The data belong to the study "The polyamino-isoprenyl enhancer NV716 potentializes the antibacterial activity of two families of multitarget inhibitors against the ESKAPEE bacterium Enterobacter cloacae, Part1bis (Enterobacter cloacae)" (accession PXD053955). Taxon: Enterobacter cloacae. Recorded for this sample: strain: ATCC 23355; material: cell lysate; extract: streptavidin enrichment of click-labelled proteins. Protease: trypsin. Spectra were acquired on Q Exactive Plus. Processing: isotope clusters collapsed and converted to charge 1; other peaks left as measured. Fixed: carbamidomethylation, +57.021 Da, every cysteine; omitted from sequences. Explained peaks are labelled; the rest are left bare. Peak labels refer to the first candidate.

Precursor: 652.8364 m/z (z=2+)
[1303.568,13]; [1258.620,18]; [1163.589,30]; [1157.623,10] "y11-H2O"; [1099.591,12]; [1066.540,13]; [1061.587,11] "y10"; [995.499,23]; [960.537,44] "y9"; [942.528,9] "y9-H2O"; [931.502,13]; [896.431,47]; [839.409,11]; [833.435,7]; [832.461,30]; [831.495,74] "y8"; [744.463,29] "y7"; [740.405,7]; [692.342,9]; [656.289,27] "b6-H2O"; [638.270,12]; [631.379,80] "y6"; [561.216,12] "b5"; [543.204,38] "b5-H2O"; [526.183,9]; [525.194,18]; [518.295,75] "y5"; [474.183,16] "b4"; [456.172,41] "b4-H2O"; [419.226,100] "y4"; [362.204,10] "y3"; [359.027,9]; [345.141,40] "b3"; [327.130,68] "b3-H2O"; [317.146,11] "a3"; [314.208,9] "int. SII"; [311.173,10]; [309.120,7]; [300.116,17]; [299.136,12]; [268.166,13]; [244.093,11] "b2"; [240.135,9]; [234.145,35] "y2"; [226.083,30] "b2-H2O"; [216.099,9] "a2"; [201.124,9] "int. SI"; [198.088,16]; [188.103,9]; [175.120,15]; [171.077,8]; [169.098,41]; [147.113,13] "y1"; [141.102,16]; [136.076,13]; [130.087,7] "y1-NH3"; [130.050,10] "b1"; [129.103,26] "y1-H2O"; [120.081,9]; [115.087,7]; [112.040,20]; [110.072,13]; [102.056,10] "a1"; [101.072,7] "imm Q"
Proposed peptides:
1) [Acetyl]-SNTESIIVGQSK, probability 99%
Mods: acetylation on the N-terminus; Precursor error: -2.8 ppm; Explained intensity: 63%; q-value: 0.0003; Species: Enterobacter cloacae; Observed mass: 1303.658 Da; Residues whose order the peaks leave open: none